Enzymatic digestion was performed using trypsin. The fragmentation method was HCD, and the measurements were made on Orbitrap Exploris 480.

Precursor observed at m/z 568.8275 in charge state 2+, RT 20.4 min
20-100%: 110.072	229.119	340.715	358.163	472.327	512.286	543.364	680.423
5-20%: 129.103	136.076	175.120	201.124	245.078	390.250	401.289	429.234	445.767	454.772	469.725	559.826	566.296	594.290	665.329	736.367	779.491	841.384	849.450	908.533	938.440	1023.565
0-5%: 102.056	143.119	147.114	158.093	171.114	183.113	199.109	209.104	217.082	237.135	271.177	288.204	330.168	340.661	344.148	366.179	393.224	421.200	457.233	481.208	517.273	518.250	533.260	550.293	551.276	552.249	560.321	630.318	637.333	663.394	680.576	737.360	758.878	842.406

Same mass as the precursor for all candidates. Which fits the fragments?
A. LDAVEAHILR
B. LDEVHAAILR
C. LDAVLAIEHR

Candidate B: LDEVHAAILR. Matches among the b and y ions: 10 for A, 20 for B and 6 for C.

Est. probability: 99%
Fragment annotation: 175.120 y1, 288.204 y2, 401.289 y3, 472.327 y4, 543.364 y5, 680.423 y6, 340.715 y6(2+), 779.491 y7, 390.250 y7(2+), 908.533 y8, 454.772 y8(2+), 1023.565 y9, 512.286 y9(2+), 229.119 b2, 358.163 b3, 457.233 b4, 594.290 b5, 665.329 b6, 736.367 b7, 849.450 b8, 158.093 y1-NH3, 271.177 y2-NH3, 663.394 y6-NH3, 445.767 y8-H2O(2+), 201.124 a2, 330.168 a3, 429.234 a4, 566.296 a5, 637.333 a6, 559.826 precursor-H2O(2+), 209.104 int. HA, 217.082 int. DE-CO, 237.135 int. VH, 245.078 int. DE, 344.148 int. DEV, 366.179 int. EVH, 393.224 int. HAAI, 481.208 int. DEVH, 102.056 immonium E, 110.072 immonium H